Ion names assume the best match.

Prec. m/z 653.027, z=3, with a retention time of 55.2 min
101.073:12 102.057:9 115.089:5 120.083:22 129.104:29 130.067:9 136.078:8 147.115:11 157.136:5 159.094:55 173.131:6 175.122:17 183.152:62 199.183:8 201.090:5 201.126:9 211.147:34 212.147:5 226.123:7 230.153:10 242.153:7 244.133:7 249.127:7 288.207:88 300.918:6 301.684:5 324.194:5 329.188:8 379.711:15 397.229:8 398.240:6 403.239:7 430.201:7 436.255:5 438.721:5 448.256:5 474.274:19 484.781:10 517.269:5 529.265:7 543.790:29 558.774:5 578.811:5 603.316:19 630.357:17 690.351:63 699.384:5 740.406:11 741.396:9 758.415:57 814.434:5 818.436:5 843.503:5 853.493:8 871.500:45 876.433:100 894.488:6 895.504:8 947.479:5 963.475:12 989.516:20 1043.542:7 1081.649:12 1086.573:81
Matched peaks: 175.122 is y1 +R | 288.207 is y2 +L | 403.239 is y3 +D | 474.274 is y4 +A | 603.316 is y5 +E | 690.351 is y6 +S | 876.433 is y7 +W | 438.721 is y7(2+) | 989.516 is y8 +I | 1086.573 is y9 +P | 543.790 is y9(2+) | 230.153 is b2 +TK | 517.269 is b5 +AES | 630.357 is b6 +L | 758.415 is b7 +Q | 379.711 is b7(2+) | 871.500 is b8 +I | 436.255 is b8(2+) | 484.781 is b9(2+) +P | 1081.649 is b10 +I | 740.406 is b7-18 | 853.493 is b8-18 | 843.503 is a8 | 173.131 is int SL-28 | 183.152 is int IP-28 | 201.090 is int AE | 201.126 is int SL | 211.147 is int IP | 242.153 is int LQ | 329.188 is int KAE | 397.229 is int PIW | 101.073 is imm Q | 102.057 is imm E | 159.094 is imm W
Best match: TKAESLQIPIWSEADLR, probability 99%
Mods: none; Molecular formula: C87H141N23O28; Explained intensity: 79%; Bonds covered: 13 of 16; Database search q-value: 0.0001; Protein match: DNA ligase (ligA, A0A1D2LXL3); Location: 643-659; Species: Brochothrix thermosphacta; Residues whose order the peaks leave open: T1-K2, A3-S5

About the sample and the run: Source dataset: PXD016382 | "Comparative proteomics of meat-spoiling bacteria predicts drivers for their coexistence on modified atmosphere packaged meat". Sample conditions: material: bacterial cells; medium: meat simulation medium; time: exponential growth phase. Proteins were cut into peptides with trypsin. Measured on Q Exactive HF-X (HCD).